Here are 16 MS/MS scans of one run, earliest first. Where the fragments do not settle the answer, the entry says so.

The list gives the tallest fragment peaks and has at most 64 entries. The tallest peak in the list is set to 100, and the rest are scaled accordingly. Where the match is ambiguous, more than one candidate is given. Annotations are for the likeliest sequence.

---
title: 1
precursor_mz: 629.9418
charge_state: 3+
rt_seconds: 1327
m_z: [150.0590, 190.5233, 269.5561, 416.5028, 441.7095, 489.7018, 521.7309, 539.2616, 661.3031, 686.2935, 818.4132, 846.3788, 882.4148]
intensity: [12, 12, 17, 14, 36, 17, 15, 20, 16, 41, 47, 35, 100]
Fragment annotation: y(4) at 539.26, y(5) at 686.29, y(7) at 882.41, y(7)++ at 441.71, y(8)++ at 521.73, b(6) at 661.30, b(8) at 846.38
Sequences that fit:
#1 SHSFTTGQC(+57.02)PVM(+15.99)SYNR (prob. 0.90)
Mass error: -0.2 ppm | Bond coverage: 5 of 15

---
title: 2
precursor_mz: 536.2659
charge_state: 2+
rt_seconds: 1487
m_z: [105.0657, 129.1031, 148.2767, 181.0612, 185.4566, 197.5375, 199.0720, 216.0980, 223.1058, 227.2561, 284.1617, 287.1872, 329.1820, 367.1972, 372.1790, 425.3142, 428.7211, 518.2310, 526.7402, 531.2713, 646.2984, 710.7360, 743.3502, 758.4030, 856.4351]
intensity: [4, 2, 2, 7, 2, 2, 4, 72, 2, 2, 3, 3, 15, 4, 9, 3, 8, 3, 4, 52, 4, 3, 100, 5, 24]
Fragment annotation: y(5) at 531.27, y(6) at 646.30, y(7) at 743.35, y(7)++ at 372.18, y(8) at 856.44, y(8)++ at 428.72, b(2) at 216.10, b(3) at 329.18, b(2)-NH3 at 199.07
Sequences that fit:
#1 SQLPDPAGMR (prob. 0.90)
Mass error: -0.6 ppm | Bond coverage: 4 of 9

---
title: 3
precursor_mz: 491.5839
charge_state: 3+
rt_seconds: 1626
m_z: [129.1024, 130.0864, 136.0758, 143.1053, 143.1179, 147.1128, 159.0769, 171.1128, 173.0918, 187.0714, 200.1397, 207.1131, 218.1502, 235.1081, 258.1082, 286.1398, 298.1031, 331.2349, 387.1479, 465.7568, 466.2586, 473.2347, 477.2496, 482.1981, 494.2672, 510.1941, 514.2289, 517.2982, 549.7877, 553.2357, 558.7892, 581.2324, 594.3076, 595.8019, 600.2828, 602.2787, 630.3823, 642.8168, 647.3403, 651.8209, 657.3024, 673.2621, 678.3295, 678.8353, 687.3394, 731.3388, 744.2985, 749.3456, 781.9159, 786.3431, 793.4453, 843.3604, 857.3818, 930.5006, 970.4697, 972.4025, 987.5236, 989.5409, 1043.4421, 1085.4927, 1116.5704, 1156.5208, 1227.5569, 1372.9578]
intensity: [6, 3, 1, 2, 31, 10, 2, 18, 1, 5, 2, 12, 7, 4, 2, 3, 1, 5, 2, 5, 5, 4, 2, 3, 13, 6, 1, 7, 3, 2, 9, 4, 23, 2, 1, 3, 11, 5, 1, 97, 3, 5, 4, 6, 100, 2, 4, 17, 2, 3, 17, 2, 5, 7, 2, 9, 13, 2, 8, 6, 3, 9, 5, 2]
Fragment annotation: y(1) at 147.11, y(2) at 218.15, y(3) at 331.23, y(5) at 517.30, y(6) at 630.38, y(7) at 793.45, y(8) at 930.50, y(8)++ at 465.76, y(9) at 987.52, y(9)++ at 494.27, y(10) at 1116.57, y(10)++ at 558.79, y(11)++ at 594.31, y(12)++ at 651.82, y(13)++ at 687.34, b(2) at 171.11, b(3) at 286.14, b(8) at 843.36, y(1)-H2O at 129.10, y(1)-NH3 at 130.09, y(2)-H2O at 200.14, y(10)-H2O++ at 549.79, y(12)-H2O++ at 642.82, y(13)-H2O++ at 678.33, a(2) at 143.12, int(AD-CO) at 159.08, int(AD) at 187.07, int(ADA) at 258.11, Y immonium at 136.08, y(8)++ isotope at 466.26, y(13)-H2O++ isotope at 678.84
Sequences that fit:
#1 VADAEGHYLGELAK (prob. 0.99)
Mass error: -0.6 ppm | Bond coverage: 12 of 13

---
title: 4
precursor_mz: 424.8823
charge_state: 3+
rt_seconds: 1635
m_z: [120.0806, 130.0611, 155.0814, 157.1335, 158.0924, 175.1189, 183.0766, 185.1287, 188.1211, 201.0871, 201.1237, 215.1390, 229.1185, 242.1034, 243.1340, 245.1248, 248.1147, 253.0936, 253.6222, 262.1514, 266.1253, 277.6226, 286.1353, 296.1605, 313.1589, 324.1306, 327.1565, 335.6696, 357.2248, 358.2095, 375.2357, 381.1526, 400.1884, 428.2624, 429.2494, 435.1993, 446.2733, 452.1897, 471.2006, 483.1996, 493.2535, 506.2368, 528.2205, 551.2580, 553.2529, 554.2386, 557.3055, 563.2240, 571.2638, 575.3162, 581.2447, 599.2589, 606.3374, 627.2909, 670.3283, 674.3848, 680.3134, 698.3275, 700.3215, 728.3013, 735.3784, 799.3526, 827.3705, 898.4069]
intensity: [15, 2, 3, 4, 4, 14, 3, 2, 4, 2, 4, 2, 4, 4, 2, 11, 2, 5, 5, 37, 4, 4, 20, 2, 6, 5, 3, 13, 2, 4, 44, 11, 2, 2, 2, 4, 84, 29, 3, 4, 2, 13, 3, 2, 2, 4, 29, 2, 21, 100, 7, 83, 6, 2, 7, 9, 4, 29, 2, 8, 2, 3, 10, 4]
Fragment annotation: y(1) at 175.12, y(2) at 262.15, y(3) at 375.24, y(3)++ at 188.12, y(4) at 446.27, y(5) at 575.32, y(6) at 674.38, b(3) at 266.13, b(4) at 381.15, b(5) at 452.19, b(6) at 599.26, b(7) at 698.33, b(8) at 827.37, b(9) at 898.41, y(1)-NH3 at 158.09, y(2)-NH3 at 245.12, y(3)-H2O at 357.22, y(3)-NH3 at 358.21, y(4)-H2O at 428.26, y(4)-NH3 at 429.25, y(5)-H2O at 557.31, b(3)-H2O at 248.11, b(6)-H2O at 581.24, b(7)-H2O at 680.31, a(6) at 571.26, a(7) at 670.33, int(AL-CO) at 157.13, int(EA-H2O) at 183.08, int(AL) at 185.13, int(EA) at 201.09, int(LS) at 201.12, int(VE) at 229.12, int(HD) at 253.09, int(AHD) at 324.13, int(HDAF) at 471.20, F immonium at 120.08
Sequences that fit:
#1 GAHDAFVEALSR (prob. 0.99)
Mass error: -0.6 ppm | Bond coverage: 9 of 11

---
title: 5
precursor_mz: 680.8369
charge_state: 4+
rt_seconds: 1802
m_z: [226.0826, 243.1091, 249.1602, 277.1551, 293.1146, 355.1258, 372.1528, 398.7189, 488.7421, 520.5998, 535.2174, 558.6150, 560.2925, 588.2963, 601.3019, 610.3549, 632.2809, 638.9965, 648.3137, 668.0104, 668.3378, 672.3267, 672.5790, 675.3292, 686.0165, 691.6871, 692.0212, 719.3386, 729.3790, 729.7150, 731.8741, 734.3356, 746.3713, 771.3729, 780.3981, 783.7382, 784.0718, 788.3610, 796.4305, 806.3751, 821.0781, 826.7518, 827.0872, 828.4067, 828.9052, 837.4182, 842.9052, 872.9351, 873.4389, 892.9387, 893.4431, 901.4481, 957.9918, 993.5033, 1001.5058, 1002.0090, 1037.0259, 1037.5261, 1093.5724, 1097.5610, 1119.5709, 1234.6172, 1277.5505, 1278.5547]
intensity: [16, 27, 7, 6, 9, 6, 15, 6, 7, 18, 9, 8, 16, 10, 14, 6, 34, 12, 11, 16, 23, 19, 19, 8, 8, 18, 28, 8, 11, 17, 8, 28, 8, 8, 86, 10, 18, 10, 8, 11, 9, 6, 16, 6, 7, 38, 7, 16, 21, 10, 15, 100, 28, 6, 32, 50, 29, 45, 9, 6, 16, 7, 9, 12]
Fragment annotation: y(7) at 796.43, y(7)++ at 398.72, y(10) at 1097.56, y(11) at 1234.62, y(12)++ at 675.33, y(13)++ at 731.87, y(14)++ at 780.40, y(14)+++ at 520.60, y(15)++ at 837.42, y(15)+++ at 558.62, y(16)++ at 872.94, y(17)++ at 901.45, y(17)+++ at 601.30, y(18)++ at 957.99, y(18)+++ at 639.00, y(19)++ at 1001.51, y(19)+++ at 668.01, y(20)++ at 1037.03, y(20)+++ at 691.69, y(21)++ at 1093.57, y(21)+++ at 729.38, y(22)+++ at 783.74, y(23)+++ at 826.75, b(2) at 243.11, b(3) at 372.15, b(4) at 535.22, b(6) at 719.34, b(7) at 806.38, y(8)-H2O at 893.44, y(9)-NH3 at 993.50, y(15)-H2O++ at 828.41, y(15)-NH3++ at 828.91, y(17)-NH3++ at 892.94, b(2)-NH3 at 226.08, b(3)-NH3 at 355.13, b(7)-H2O at 788.36, int(YL-CO) at 249.16, int(YL) at 277.16, int(EY) at 293.11, y(20)+++ isotope at 692.02, y(21)+++ isotope at 729.72, y(22)+++ isotope at 784.07, y(23)+++ isotope at 827.09, y(16)++ isotope at 873.44, y(19)++ isotope at 1002.01, y(20)++ isotope at 1037.53
Sequences that fit:
#1 NQEYLASLGANPIDHSVDHQEALAK (prob. 0.99)
Mass error: -0.6 ppm | Bond coverage: 15 of 24

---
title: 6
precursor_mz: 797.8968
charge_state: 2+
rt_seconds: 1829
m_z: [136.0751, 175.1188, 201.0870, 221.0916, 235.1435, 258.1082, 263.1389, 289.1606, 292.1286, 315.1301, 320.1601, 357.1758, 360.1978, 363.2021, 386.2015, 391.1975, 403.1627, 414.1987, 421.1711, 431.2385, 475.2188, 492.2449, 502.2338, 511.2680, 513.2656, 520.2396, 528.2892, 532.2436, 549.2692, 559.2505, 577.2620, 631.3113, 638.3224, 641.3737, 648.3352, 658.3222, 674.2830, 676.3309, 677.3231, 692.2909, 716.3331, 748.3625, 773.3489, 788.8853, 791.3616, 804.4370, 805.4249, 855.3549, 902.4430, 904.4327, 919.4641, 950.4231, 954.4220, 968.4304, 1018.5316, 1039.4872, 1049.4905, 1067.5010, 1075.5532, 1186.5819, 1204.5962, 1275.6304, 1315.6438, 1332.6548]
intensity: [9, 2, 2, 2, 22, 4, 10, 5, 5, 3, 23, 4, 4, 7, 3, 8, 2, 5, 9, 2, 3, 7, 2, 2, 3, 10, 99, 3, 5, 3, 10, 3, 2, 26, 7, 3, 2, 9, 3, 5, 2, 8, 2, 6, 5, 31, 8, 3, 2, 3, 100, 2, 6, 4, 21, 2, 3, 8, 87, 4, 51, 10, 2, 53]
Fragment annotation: y(1) at 175.12, y(2) at 289.16, y(3) at 360.20, y(4) at 431.24, y(5) at 528.29, y(6) at 641.37, y(7) at 804.44, y(8) at 919.46, y(9) at 1018.53, y(10) at 1075.55, y(11) at 1204.60, y(12) at 1275.63, y(12)++ at 638.32, y(13) at 1332.65, y(14)++ at 748.36, b(2) at 263.14, b(3) at 320.16, b(4) at 391.20, b(5) at 520.24, b(6) at 577.26, b(7) at 676.33, b(8) at 791.36, b(9) at 954.42, b(10) at 1067.50, y(5)-NH3 at 511.27, y(8)-NH3 at 902.44, y(11)-H2O at 1186.58, b(5)-H2O at 502.23, b(6)-H2O at 559.25, b(7)-H2O at 658.32, b(8)-H2O at 773.35, b(10)-H2O at 1049.49, a(2) at 235.14, a(4) at 363.20, a(5) at 492.24, a(6) at 549.27, a(7) at 648.34, prec-H2O++ at 788.89, int(AE) at 201.09, int(YG) at 221.09, int(GAE) at 258.11, int(YGA) at 292.13, int(GAEG) at 315.13, int(AEGV) at 357.18, int(YGAE) at 421.17, Y immonium at 136.08
Sequences that fit:
#1 VYGAEGVDYLPAANR (prob. 0.99)
Mass error: +0.2 ppm | Bond coverage: 14 of 14

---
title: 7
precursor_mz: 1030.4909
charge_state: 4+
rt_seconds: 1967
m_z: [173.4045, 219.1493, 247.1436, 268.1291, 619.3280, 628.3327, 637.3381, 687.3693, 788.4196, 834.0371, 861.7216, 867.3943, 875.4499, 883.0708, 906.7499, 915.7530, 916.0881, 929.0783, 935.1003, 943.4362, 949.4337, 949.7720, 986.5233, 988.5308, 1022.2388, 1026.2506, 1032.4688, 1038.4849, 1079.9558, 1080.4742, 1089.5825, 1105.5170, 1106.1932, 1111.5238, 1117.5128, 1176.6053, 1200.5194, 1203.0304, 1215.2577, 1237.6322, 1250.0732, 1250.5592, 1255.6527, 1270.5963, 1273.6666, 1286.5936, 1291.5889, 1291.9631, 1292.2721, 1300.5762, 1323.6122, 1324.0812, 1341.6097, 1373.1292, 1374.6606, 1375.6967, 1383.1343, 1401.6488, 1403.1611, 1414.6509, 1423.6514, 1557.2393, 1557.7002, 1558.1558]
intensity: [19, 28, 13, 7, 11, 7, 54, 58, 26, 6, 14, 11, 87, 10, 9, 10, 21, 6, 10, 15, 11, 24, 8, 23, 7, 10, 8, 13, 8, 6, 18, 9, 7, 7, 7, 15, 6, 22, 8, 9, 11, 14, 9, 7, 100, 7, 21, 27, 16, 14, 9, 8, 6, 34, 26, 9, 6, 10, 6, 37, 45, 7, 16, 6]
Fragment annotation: y(6) at 687.37, y(7) at 788.42, y(8) at 875.45, y(9) at 988.53, y(10) at 1089.58, y(11) at 1176.61, y(12) at 1273.67, y(12)++ at 637.34, b(2) at 247.14, b(21)++ at 1203.03, b(25)++ at 1373.13, b(25)+++ at 915.75, b(26)++ at 1423.65, b(26)+++ at 949.43, y(12)-H2O at 1255.65, y(12)-H2O++ at 628.33, b(26)-H2O++ at 1414.65, a(2) at 219.15, prec-NH3++++ at 1026.25, b(25)+++ isotope at 916.09, b(26)+++ isotope at 949.77
Sequences that fit:
#1 FVTEM(+15.99)NSYAQSLGLHHTHYGDPSGVTPSTLSTPSDQLK (prob. 0.90)
Mass error: +0.4 ppm | Bond coverage: 10 of 37

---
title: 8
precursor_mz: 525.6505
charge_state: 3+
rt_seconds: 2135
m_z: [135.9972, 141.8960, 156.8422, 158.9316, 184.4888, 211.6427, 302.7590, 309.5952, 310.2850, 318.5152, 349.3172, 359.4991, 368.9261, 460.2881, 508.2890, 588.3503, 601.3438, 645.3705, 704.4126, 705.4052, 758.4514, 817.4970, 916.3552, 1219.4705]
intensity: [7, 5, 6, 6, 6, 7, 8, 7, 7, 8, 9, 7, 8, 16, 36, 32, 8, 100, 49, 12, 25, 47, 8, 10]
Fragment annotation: y(4) at 460.29, y(6) at 588.35, y(7) at 645.37, y(8) at 758.45, b(5) at 508.29, b(7) at 704.41, b(8) at 817.50
Sequences that fit:
#1 GLSHIPVILGGAALTR (prob. 0.90)
Mass error: -0.5 ppm | Bond coverage: 6 of 15

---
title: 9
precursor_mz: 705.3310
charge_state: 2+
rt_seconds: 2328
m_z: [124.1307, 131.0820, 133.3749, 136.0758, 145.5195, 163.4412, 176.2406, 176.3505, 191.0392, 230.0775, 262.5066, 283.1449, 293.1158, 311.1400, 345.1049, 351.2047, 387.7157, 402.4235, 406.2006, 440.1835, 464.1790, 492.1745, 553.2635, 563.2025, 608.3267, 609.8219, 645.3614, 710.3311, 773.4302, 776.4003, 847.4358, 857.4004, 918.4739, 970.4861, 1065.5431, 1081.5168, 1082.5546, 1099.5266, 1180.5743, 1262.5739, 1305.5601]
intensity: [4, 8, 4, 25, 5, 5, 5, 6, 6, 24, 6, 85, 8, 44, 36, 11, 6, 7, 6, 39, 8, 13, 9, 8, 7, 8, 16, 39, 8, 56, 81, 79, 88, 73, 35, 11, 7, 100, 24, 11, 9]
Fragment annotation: y(3) at 351.20, y(6) at 710.33, y(7) at 857.40, y(8) at 970.49, y(9) at 1099.53, b(2) at 311.14, b(3) at 440.18, b(4) at 553.26, y(9)-H2O at 1081.52, a(2) at 283.14, int(YE) at 293.12, int(YEL) at 406.20, Y immonium at 136.08
Sequences that fit:
#1 FYELFC(+57.02)QAGFK (prob. 0.99)
Mass error: -0.8 ppm | Bond coverage: 5 of 10
Probably co-isolated: NDDFAAMEEVLR, charge 2, m/z 705.32; its peaks: b(2) at 230.08, b(3) at 345.10, b(4) at 492.17, y(5) at 645.36, y(6) at 776.40, y(7) at 847.44, y(8) at 918.47, y(9) at 1065.54, y(10) at 1180.57

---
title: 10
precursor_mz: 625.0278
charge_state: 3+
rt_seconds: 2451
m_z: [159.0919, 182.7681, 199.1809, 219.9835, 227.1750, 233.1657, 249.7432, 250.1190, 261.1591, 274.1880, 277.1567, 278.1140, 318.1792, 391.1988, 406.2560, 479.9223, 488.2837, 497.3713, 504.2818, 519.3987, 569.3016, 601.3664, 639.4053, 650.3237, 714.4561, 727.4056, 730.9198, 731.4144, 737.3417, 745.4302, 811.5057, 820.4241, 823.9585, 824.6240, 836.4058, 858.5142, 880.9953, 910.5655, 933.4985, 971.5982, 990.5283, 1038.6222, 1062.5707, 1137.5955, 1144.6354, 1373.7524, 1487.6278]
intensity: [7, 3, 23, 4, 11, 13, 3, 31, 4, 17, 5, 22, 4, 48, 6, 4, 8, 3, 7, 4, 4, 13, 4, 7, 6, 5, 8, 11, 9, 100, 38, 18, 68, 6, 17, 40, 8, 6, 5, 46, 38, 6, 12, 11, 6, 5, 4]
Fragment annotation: y(2) at 274.19, y(4) at 488.28, y(5) at 601.37, y(6) at 714.46, y(7) at 811.51, y(7)++ at 406.26, y(8) at 910.57, y(9) at 1038.62, y(13)++ at 730.92, y(14)++ at 823.96, b(2) at 227.18, b(9) at 1062.57, a(2) at 199.18, W immonium at 159.09
Sequences that fit:
#1 IIWGLDHQVPIIVDVR (prob. 0.99)
Mass error: -0.3 ppm | Bond coverage: 9 of 15
Probably co-isolated: IFGLGLETWSK, charge 2, m/z 625.84; its peaks: b(2) at 261.16, b(3) at 318.18, y(7) at 820.42, y(9) at 990.53, y(10) at 1137.60

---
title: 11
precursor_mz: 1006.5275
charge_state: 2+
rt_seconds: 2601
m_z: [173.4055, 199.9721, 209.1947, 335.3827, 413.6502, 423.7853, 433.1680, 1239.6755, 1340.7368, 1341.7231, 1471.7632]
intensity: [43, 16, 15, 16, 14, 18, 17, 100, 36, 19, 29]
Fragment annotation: y(11) at 1239.68, y(12) at 1340.74, y(13) at 1471.76
Sequences that fit:
#1 GEVLAAMTPLNELEANIAR (prob. 0.60)
#2 something else (prob. 0.40)

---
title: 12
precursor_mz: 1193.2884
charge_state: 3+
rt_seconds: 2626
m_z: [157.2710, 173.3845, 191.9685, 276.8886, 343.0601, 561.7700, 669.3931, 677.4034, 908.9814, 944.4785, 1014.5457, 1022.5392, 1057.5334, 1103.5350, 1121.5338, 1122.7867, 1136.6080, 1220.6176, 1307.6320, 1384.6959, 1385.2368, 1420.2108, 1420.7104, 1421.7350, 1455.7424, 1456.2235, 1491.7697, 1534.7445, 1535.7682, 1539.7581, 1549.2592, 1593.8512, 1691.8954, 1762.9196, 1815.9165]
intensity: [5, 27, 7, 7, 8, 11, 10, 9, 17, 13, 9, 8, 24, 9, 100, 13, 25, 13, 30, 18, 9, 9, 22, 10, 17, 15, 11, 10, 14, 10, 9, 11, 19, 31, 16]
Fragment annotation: y(10) at 1121.53, y(11) at 1220.62, y(12) at 1307.63, y(13) at 1420.71, y(14) at 1534.74, y(17) at 1815.92, b(7) at 669.39, b(18) at 1691.90, b(19) at 1762.92, b(22)++ at 1022.54, y(10)-CH4SO at 1057.53, y(10)-H2O at 1103.54
Sequences that fit:
#1 AVSLLNAAAGNGIAHTMVAPALNLSVPM(+15.99)WGLSGTEK (prob. 0.60)
#2 something else (prob. 0.40)

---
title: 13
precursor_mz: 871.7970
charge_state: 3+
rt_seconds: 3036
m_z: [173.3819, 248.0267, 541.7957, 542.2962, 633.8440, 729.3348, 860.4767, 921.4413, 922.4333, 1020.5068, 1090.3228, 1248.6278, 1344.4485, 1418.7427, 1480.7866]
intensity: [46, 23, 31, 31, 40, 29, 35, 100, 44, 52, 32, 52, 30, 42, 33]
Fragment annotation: y(8) at 921.44, y(9) at 1020.51, y(11) at 1248.63, y(13) at 1418.74, b(14) at 1480.79
Sequences that fit:
#1 IQSLSPEEVVLAVDLVNADEFVAR (prob. 0.60)
#2 something else (prob. 0.40)

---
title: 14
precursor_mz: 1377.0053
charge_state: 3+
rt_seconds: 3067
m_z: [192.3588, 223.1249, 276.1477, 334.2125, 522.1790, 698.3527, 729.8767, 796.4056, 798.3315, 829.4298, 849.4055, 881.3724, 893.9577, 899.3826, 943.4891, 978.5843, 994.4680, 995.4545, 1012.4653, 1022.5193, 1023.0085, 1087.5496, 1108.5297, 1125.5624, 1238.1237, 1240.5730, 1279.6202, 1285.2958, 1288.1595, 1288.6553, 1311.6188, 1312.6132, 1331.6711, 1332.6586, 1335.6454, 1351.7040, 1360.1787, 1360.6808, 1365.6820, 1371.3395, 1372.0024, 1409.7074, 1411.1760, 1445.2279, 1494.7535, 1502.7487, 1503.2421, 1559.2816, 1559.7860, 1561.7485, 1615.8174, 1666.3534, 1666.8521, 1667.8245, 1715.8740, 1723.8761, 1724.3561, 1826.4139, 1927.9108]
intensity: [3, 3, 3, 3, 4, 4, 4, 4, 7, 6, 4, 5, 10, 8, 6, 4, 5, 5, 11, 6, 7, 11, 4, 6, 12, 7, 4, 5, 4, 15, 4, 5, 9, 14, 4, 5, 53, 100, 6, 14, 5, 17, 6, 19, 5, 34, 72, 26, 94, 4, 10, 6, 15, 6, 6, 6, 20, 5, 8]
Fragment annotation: y(16)++ at 829.43, y(17)++ at 893.96, y(18)++ at 943.49, y(20)++ at 1022.52, y(25)++ at 1288.16, y(26)++ at 1331.67, y(27)++ at 1360.18, y(28)++ at 1409.71, y(29)++ at 1445.23, y(30)++ at 1502.75, y(31)++ at 1559.28, y(32)++ at 1615.82, y(33)++ at 1666.35, y(34)++ at 1723.88, b(7) at 798.33, b(8) at 899.38, b(9) at 1012.47, b(10) at 1125.56, b(11) at 1240.57, b(12) at 1311.62, y(25)-NH3++ at 1279.62, b(8)-H2O at 881.37, b(9)-H2O at 994.47, prec-NH3+++ at 1371.34, b(12) isotope at 1312.61, y(27)++ isotope at 1360.68, y(30)++ isotope at 1503.24, y(33)++ isotope at 1666.85
Sequences that fit:
#1 YLSDGFDTIIDAVGSTSTIESAVETVRPGGEVIMAGMPSR (prob. 0.90)
Mass error: -2.2 ppm | Bond coverage: 14 of 39

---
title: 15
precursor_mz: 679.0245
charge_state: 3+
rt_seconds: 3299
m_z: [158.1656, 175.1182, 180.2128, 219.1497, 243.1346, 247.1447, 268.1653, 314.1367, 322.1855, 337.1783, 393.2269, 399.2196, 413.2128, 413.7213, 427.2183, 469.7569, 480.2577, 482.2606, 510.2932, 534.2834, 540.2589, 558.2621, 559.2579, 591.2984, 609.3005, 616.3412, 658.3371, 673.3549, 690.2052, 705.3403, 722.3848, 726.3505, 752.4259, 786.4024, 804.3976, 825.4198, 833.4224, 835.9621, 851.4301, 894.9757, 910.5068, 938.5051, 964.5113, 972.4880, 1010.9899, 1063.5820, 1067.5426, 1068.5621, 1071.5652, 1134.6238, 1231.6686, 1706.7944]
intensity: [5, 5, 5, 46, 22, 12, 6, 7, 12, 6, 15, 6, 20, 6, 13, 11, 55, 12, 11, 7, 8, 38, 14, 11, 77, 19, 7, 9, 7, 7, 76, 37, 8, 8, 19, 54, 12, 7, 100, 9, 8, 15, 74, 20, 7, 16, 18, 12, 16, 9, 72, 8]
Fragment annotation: y(1) at 175.12, y(2) at 322.19, y(3) at 393.23, y(4) at 480.26, y(5) at 609.30, y(6) at 722.38, y(7) at 851.43, y(8) at 964.51, y(9) at 1063.58, y(10) at 1134.62, y(11) at 1231.67, y(11)++ at 616.34, y(16)++ at 894.98, b(2) at 247.14, b(6) at 673.35, b(7) at 804.40, b(9) at 972.49, b(10) at 1071.57, y(5)-H2O at 591.30, y(7)-H2O at 833.42, a(2) at 219.15, int(LE) at 243.13, int(PAV) at 268.17, int(PES) at 314.14, int(PESL) at 427.22, int(PAVLE) at 510.29, int(PESLM) at 558.26
Sequences that fit:
#1 FVPESLMPAVLELESAFR (prob. 0.99)
Mass error: +1.0 ppm | Bond coverage: 13 of 17

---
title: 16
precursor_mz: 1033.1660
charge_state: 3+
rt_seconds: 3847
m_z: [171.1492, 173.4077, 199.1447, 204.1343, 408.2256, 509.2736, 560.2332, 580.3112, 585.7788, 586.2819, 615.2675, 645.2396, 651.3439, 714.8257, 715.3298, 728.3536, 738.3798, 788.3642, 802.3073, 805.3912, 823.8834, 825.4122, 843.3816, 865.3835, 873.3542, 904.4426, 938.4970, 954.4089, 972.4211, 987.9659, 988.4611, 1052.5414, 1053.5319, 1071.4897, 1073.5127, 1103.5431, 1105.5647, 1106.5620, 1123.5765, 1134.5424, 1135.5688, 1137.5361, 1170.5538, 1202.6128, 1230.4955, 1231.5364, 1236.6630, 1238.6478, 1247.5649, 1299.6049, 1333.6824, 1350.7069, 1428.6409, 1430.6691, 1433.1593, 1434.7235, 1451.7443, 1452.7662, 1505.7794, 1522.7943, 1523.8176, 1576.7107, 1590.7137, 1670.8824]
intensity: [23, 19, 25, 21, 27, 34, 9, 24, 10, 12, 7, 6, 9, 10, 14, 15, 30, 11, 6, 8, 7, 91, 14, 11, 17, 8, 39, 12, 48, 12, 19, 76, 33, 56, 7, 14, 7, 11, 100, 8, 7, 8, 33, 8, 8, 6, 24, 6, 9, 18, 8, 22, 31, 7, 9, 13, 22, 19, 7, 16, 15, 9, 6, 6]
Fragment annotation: y(2) at 204.13, y(4) at 408.23, y(5) at 509.27, y(6) at 580.31, y(7) at 651.34, y(8) at 738.38, y(9) at 825.41, y(10) at 938.50, y(11) at 1052.54, y(12) at 1123.58, y(13) at 1236.66, y(14) at 1350.71, y(15) at 1451.74, y(16) at 1522.79, b(2) at 199.14, b(6) at 615.27, b(7) at 728.35, b(8) at 843.38, b(9) at 972.42, b(10) at 1071.49, b(11) at 1170.55, b(12) at 1299.60, b(13) at 1428.64, y(12)-H2O at 1105.56, y(12)-NH3 at 1106.56, y(14)-NH3 at 1333.68, y(15)-NH3 at 1434.72, y(16)-NH3 at 1505.78, b(9)-H2O at 954.41, a(2) at 171.15
Sequences that fit:
#1 VVADDDLDEVVEEFATNLANLSSAATGFGK (prob. 0.99)
Mass error: -0.4 ppm | Bond coverage: 23 of 29

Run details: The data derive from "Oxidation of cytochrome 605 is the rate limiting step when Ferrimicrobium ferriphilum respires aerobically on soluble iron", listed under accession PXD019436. Sample: Ferrimicrobium acidiphilum DSM 19497. The sample: strain: DSM 19497; material: cells. The protease here was trypsin. The mass spectrometer used was Orbitrap Fusion, with HCD as the fragmentation method.